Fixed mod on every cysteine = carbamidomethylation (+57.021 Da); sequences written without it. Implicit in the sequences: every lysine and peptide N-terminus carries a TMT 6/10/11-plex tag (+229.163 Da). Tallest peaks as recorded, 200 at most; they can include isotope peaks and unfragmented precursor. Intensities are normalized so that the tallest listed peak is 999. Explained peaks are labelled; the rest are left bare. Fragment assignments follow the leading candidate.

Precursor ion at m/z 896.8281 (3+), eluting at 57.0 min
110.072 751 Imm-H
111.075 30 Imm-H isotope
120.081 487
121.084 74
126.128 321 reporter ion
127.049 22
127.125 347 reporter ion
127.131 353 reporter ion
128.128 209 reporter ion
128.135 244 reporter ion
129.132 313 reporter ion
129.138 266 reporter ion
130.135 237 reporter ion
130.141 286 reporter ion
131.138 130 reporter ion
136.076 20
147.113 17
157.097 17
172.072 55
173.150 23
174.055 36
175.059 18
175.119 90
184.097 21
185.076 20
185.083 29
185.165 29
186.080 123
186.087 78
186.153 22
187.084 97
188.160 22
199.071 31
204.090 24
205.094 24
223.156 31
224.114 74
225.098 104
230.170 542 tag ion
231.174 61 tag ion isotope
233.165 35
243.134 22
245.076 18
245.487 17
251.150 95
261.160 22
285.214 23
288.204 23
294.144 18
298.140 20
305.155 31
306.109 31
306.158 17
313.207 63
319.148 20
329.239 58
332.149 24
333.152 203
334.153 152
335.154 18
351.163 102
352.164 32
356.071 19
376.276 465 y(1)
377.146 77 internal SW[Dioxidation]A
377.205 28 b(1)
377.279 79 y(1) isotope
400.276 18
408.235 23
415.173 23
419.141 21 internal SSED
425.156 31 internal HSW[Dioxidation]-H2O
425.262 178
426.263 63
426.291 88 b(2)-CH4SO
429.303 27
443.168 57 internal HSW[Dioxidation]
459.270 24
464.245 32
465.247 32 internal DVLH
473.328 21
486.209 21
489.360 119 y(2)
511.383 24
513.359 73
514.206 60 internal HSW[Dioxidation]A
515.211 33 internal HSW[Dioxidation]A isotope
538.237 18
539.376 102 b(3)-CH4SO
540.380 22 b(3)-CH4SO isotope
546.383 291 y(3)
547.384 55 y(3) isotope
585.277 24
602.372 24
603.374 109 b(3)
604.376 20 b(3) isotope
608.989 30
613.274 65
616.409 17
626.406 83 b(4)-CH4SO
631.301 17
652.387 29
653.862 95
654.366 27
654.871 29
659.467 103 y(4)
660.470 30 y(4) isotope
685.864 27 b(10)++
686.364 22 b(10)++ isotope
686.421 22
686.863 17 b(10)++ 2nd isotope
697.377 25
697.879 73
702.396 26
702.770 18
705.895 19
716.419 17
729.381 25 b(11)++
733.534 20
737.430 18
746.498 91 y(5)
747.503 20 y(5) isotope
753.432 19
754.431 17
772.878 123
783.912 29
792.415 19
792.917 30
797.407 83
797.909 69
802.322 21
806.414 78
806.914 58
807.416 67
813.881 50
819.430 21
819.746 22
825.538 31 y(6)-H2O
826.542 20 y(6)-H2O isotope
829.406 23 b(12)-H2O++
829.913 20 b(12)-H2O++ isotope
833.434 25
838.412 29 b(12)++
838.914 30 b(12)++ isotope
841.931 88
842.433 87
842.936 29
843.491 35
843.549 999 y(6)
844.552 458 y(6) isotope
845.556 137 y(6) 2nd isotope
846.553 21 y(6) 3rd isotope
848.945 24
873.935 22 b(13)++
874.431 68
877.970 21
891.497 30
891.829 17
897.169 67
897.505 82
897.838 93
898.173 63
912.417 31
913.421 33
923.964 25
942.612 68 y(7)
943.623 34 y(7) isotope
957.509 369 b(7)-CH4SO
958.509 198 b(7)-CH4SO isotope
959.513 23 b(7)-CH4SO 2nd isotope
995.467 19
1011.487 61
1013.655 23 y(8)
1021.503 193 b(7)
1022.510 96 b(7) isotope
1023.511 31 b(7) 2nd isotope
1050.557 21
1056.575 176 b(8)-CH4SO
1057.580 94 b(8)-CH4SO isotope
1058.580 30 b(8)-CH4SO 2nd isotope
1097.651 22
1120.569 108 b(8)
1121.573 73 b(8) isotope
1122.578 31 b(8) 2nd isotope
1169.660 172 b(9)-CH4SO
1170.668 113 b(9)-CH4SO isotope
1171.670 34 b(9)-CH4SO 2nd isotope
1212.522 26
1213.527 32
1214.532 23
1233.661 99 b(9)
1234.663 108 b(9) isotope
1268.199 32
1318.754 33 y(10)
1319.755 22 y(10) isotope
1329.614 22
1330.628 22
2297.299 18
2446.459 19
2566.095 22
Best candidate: M[Oxidation]LISSEDVLHSW[Dioxidation]AVPSLGLK
Probability correct: 0.90
Other contenders: nothing close
Modifications: oxidation on M1 and dioxidation on W12; Matched intensity: 64%; Bonds covered: 15 of 19; Residues the ladder does not order: S4-D7

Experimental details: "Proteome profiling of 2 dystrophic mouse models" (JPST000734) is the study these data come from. Source organism: Mus musculus. Conditions of this sample: strain: C57BL/6 background; material: tibialis anterior muscle; health: mixed: healthy and Duchenne muscular dystrophy models; multiplexed genotypes: wild type, mdx, mdx52 (3 mice each); fraction: IEF fraction 63. The digest was prepared with trypsin. Fragment spectra were generated by HCD and measured on Q Exactive.